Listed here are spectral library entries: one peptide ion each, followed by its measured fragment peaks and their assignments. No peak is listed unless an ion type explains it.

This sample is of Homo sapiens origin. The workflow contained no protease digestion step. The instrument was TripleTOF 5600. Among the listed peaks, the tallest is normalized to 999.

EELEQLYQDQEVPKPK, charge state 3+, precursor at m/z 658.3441
129.104 <362> y1-H2O
136.076 <695> immonium Y
215.138 <243> internal EL-CO
226.157 <999> y2-H2O
231.096 <543> a2
243.133 <648> internal EL
259.094 <320> b2
292.130 <296> internal YQ
326.169 <298> internal EVP
354.162 <626> b3-H2O
371.190 <346> internal LEQ
407.154 <270> internal YQD
469.310 <913> y4
483.211 <362> b4-H2O
500.235 <388> internal ELEQ
568.386 <419> y5
611.261 <266> b5-H2O
616.320 <431> y10^2+
672.862 <463> y11^2+
697.419 <312> y6
736.894 <738> y12^2+
801.416 <519> y13^2+
825.491 <242> y7
940.508 <637> y8
1051.544 <252> y9-NH3
1068.569 <624> y9
1231.628 <868> y10
1344.714 <579> y11
1454.759 <471> y12-H2O
1472.756 <424> y12
1601.798 <552> y13
1714.906 <303> y14
Estimated confidence: 90%

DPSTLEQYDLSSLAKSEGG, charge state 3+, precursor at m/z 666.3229
383.149 <186> b4-H2O
401.171 <209> b4
407.155 <180> internal QYD
477.229 <567> y5
496.239 <191> b5-H2O
514.251 <281> b5
548.269 <999> y6
643.298 <193> b6
660.320 <235> prec-H2O^3+
748.382 <196> y8
771.354 <773> b7
835.418 <524> y9
934.407 <359> b8
948.512 <210> y10
1049.451 <830> b9
1336.583 <194> b12
Estimated confidence: 99%

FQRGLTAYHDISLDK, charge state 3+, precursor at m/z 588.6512
110.071 <388> immonium H
130.086 <253> y1-NH3
136.077 <240> immonium Y
147.114 <205> y1
262.138 <308> y2
316.150 <126> internal DIS
375.221 <130> y3
462.261 <160> y4
575.344 <193> y5
595.296 <384> b10^2+
602.346 <181> b5
651.835 <144> b11^2+
685.371 <122> b6-H2O
690.364 <335> y6
703.381 <167> b6
746.438 <278> a7
774.431 <775> b7
809.412 <194> b14^2+
827.437 <512> y7
909.505 <648> a8
937.496 <999> b8
1046.554 <140> a9
1074.561 <300> b9
1171.557 <235> b10-H2O
1189.582 <389> b10
Estimated confidence: 90%